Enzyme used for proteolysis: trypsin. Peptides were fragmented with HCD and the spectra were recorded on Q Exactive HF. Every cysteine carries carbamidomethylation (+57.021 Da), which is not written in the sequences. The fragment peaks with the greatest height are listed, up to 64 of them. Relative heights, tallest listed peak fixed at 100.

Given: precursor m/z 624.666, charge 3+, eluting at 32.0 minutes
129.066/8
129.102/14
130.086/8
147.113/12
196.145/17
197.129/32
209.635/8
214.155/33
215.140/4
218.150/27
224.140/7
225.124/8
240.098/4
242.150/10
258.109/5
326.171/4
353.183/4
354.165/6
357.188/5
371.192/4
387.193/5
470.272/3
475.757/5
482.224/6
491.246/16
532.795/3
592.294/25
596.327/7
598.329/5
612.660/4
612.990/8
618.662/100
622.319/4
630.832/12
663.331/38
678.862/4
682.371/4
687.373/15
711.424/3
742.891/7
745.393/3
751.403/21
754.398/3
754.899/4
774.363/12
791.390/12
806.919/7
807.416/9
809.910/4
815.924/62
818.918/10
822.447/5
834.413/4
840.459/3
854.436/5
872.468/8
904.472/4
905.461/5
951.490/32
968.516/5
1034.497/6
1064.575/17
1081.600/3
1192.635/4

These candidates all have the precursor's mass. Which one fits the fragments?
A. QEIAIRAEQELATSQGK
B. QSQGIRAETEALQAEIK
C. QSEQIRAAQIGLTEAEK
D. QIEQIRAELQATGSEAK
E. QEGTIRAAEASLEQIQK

Choice D (QIEQIRAELQATGSEAK).

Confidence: 0.99
Peaks accounted for: 618.662 precursor-H2O 3+, 815.924 y15 2+, 663.331 y7, 214.155 a2, 951.490 b8-NH3, 218.150 y2, 592.294 y6, 751.403 y14 2+, 1064.575 b9-NH3, 491.246 y5, 687.373 y13 2+, 129.102 y1-H2O, 147.113 y1, 630.832 y12 2+, 774.363 y8-NH3, 791.390 y8, 818.918 b15-H2O 2+, 242.150 b2, 807.416 y15-NH3 2+, 225.124 b2-NH3, 130.086 y1-NH3, 872.468 y16 2+, 224.140 b2-H2O, 806.919 y15-H2O 2+, 742.891 y14-NH3 2+, 596.327 b10-H2O 2+, 482.224 b4-NH3, 354.165 b3-NH3, 475.757 b8-H2O 2+, 387.193 y8-H2O 2+, 822.447 b7-NH3, 258.109 internal-EQ, 357.188 internal-RAE, 968.516 b8, 854.436 b16-H2O 2+, 371.192 b3, 904.472 y9, 754.899 b14-H2O 2+ isotope, 240.098 internal-EQ-H2O, 1192.635 b10-NH3, 353.183 b3-H2O, 682.371 b12-H2O 2+, 678.862 y13-NH3 2+, 622.319 y12-NH3 2+, 754.398 b14-H2O 2+, 1081.600 b9, 532.795 b9-NH3 2+, 470.272 internal-IRAE